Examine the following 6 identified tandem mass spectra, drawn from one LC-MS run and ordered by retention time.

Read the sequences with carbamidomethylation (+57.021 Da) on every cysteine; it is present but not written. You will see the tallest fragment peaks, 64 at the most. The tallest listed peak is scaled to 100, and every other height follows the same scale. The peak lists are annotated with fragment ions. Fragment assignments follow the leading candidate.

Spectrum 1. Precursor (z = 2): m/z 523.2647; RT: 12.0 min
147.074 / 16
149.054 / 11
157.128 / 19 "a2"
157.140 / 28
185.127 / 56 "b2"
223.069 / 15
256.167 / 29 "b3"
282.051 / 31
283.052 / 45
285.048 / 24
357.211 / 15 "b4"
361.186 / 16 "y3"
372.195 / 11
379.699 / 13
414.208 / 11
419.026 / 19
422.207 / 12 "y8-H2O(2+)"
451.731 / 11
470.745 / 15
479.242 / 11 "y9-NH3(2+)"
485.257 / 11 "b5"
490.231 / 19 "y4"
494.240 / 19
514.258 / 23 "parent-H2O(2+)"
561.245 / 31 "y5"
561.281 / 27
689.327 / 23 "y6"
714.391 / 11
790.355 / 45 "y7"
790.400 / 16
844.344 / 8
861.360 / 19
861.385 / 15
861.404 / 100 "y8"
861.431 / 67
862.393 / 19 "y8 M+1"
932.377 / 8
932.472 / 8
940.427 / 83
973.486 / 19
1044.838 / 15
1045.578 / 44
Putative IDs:
1) AIATQAEADR (very strong)
Mods: none
Residues the ladder does not order: A1-I2, A8-R10

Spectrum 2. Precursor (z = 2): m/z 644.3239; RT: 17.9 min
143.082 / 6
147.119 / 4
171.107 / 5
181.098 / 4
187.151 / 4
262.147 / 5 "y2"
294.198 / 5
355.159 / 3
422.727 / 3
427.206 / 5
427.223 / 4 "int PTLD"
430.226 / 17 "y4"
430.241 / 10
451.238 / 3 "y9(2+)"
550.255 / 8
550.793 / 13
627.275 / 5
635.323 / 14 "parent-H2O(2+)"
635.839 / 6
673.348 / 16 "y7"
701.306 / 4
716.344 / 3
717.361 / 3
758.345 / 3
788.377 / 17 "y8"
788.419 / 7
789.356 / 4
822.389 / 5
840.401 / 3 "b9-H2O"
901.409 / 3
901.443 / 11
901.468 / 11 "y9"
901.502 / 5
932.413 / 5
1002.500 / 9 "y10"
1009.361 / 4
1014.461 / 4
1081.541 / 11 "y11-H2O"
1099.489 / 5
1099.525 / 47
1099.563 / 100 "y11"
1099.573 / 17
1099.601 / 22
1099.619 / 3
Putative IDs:
1) STPTLDGSVPADK (very strong)
Mods: none
Protein: Calcium-transporting ATPase (T265_01286, A0A074ZYQ5)
Residues: 304-316
Protein's organism: Opisthorchis viverrini
Residues the ladder does not order: S1-T2, G7-V9, P10-A11, D12-K13

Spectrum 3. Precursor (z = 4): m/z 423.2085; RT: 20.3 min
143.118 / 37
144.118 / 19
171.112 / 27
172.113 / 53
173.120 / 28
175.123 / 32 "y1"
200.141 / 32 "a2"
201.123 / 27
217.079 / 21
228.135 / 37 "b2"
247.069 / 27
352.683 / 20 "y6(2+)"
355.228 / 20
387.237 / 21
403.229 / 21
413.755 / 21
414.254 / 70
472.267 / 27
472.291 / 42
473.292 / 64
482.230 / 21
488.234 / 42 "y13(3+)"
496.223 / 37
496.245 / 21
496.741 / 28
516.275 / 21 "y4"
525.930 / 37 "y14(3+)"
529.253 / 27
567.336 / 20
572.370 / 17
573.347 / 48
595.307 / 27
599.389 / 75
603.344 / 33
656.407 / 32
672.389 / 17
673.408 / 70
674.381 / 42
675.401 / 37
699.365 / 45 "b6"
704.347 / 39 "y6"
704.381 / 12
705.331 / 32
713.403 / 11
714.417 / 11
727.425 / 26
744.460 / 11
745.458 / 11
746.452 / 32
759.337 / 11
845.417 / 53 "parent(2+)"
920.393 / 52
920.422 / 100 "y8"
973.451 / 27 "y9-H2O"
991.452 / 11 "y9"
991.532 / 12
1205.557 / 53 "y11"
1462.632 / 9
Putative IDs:
1) NLEKDVASETSGHFR (very strong)
Mods: none
Protein: Annexin (T265_12643, A0A075AJG1)
Residues: 321-335
Protein's organism: Opisthorchis viverrini
Residues the ladder does not order: E3-K4, D5-V6, S8-E9, T10-S11, G12-F14

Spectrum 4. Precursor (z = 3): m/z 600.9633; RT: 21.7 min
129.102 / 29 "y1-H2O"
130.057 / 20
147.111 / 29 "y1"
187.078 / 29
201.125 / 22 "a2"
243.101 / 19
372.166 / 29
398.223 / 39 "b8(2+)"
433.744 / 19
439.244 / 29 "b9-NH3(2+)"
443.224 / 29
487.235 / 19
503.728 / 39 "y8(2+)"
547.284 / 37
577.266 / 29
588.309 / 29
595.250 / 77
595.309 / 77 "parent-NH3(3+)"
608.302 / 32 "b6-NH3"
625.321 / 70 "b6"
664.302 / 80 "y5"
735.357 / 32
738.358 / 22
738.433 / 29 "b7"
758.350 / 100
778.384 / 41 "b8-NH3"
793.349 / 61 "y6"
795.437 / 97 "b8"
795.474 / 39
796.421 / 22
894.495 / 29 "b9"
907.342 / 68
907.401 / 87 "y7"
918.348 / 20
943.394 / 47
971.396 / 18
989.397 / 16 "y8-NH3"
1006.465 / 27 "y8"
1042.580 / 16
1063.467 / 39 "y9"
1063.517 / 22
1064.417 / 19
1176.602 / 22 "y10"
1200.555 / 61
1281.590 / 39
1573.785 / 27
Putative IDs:
1) DLKPGNIGVNEDCELK (strong)
Mods: only the fixed ones
Residues the ladder does not order: D1-N6, D12-L15

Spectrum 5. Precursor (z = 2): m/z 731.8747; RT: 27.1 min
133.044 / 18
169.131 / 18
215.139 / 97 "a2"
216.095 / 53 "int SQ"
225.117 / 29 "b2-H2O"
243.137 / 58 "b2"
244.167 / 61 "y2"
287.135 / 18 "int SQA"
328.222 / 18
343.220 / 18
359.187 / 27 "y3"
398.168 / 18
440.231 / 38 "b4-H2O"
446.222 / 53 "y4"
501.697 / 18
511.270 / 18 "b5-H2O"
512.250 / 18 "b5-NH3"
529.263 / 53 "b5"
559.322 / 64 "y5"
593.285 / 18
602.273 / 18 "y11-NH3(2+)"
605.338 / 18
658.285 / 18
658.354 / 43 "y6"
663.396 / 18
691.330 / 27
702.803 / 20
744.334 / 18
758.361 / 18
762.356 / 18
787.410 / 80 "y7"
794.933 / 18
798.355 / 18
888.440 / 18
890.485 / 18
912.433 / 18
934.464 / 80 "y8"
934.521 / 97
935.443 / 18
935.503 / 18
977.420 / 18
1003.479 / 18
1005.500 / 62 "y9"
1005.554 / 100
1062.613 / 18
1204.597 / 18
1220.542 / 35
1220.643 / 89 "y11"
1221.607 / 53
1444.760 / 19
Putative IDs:
1) EISQAFEVISDPK (very strong)
Mods: none
Protein: Uncharacterized protein (T265_03526, A0A074ZVL8)
Residues: 47-59
Protein's organism: Opisthorchis viverrini
Residues the ladder does not order: E1-I2, S3-Q4, P12-K13

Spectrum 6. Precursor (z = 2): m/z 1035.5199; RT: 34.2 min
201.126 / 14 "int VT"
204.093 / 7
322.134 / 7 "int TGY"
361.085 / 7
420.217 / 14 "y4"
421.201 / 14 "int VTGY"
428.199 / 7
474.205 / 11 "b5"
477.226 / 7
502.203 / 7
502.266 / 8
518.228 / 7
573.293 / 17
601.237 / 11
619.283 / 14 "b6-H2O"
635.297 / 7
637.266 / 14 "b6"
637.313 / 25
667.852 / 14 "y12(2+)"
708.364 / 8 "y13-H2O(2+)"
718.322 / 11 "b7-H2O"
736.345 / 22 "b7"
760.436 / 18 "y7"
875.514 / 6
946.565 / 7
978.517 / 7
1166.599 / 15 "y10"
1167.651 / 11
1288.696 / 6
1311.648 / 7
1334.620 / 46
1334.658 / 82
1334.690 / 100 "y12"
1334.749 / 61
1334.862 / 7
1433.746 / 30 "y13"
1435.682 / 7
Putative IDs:
1) TDVTGYVPAGYWINLSTGR (strong)
Mods: none
Protein: Glycosyl hydrolase, family 31 (X801_01528, A0A1S8X760)
Residues: 490-508
Protein's organism: Opisthorchis viverrini
Residues the ladder does not order: T1-G5, P8-A9, G10-W12, I13-L15, S16-R19

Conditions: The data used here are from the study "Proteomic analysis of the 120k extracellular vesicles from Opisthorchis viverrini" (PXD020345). Source species: Opisthorchis viverrini. Experimental condition: material: 120k extracellular vesicles from adult worm excretory/secretory products; medium: RPMI 1640 with 1% glucose; extract: intravesicular cargo proteins (sonication release); fraction: gel slice 3. Enzyme: trypsin. The instrument was TripleTOF 6600.